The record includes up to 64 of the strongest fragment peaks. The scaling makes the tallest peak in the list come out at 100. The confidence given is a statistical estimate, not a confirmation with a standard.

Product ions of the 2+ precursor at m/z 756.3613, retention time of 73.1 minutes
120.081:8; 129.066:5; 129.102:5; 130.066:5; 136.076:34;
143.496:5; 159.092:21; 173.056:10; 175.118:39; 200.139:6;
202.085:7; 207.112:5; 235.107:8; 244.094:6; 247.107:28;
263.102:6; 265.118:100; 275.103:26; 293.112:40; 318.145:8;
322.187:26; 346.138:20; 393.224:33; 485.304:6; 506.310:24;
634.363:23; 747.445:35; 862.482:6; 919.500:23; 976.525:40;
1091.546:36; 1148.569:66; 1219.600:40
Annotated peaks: F immonium (120.081); internal AG (129.066); Y immonium (136.076); internal GN[Deamidated] (173.056); y1 (175.118); internal YA-CO (207.112); internal YA (235.107); internal AGN[Deamidated] (244.094); a2 (265.118); b2-H2O (275.103); b2 (293.112); y2 (322.187); b3-H2O (346.138); y3 (393.224); y4 (506.310); y5 (634.363); y6 (747.445); y7 (862.482); y8 (919.500); y9 (976.525); y10 (1091.546); y11 (1148.569); y12 (1219.600)
Shortlist:
#1 EYAGN[Deamidated]GGDLQLAFR	99%
PTMs: deamidation on N5
Calculated mass: 1510.7052 Da
Error: +1.9 ppm
Cleavages seen: 12 of 13
Protein: Glutamine--fructose-6-phosphate transaminase (Isomerizing) (glmS, A0ACD4B807)
Position in protein: 138-151
Observed mass: 1510.708 Da
Stretches of unproven order: E1-Y2

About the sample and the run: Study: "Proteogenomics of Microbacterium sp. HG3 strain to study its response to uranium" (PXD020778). Sample organism: Microbacterium sp. Conditions of this sample: strain: HG3. Peptides were generated by digestion with trypsin. Acquired on Q Exactive HF.